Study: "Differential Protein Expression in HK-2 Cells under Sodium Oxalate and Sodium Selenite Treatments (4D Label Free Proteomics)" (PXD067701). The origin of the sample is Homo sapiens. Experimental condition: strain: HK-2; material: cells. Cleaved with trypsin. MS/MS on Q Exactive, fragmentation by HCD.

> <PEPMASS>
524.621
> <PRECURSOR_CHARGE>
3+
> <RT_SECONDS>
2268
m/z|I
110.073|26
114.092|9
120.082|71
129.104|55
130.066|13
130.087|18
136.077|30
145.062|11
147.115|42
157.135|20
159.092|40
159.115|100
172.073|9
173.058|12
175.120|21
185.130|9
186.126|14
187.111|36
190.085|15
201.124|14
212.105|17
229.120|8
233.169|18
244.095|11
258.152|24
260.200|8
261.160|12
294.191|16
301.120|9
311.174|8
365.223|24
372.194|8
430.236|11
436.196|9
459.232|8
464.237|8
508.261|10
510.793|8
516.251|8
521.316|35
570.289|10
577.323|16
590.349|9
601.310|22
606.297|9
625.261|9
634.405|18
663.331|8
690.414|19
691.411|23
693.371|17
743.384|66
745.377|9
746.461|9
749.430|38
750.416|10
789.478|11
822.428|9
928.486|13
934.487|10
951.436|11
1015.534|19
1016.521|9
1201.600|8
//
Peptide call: SVAIWSGKPPIC(+57.02)EK
ID confidence: probable
Molecular formula: C71H114N18O20S
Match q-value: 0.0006
Measured neutral mass: 1570.841 Da
Order not fixed by the main ion series: S1-V2, G7-K8, P9-I11, C12-E13
Fragment ions:
159.115  a2
743.384  y6
129.104  y1-H2O
147.115  y1
159.092  Imm-W
187.111  b2
258.152  b3
601.310  y10 2+
1015.534  y9
130.087  y1-NH3
693.371  y12 2+
928.486  y8
130.066  y2-NH3 2+
508.261  y9 2+
436.196  y3
1201.600  y10
372.194  y6 2+